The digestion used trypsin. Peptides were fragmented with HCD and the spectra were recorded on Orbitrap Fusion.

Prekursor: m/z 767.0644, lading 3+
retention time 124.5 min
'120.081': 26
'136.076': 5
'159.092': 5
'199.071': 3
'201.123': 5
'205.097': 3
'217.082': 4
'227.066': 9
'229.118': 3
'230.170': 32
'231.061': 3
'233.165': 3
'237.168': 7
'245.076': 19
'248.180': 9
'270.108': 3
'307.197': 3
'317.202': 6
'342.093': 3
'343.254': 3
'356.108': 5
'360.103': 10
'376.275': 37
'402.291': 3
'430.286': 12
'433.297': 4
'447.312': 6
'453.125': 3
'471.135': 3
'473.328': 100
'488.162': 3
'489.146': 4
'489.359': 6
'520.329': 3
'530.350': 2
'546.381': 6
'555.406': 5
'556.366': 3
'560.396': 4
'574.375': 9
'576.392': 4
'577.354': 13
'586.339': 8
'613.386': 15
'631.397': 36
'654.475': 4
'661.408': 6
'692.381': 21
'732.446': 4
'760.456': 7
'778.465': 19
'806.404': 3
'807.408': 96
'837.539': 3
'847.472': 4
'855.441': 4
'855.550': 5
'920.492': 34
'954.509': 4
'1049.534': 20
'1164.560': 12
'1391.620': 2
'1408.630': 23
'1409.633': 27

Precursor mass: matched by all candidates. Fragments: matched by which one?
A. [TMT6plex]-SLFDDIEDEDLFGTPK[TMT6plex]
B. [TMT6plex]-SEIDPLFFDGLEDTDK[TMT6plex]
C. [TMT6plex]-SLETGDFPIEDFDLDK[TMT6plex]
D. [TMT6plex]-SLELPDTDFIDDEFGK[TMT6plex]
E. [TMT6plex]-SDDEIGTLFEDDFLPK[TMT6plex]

A, that is, [TMT6plex]-SLFDDIEDEDLFGTPK[TMT6plex].

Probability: 99%
Peak annotations:
y1	376.275
y2	473.328
y2++	237.168
y3	574.375
y4	631.397
y5	778.465
b1	317.202
b2	430.286
b3	577.354
b4	692.381
b5	807.408
b6	920.492
b7	1049.534
b8	1164.560
b10	1408.630
y3-H2O	556.366
y4-H2O	613.386
y4-H2O++	307.197
y5-H2O	760.456
a2	402.291
int(DI-CO)	201.123
int(FG)	205.097
int(ED-CO)	217.082
int(ED-H2O)	227.066
int(DI)	229.118
int(DD)	231.061
int(ED)	245.076
int(DED-H2O)	342.093
int(DED)	360.103
int(EDED)	489.146
imm. F	120.081
intact tag	230.170
b10 isotope	1409.633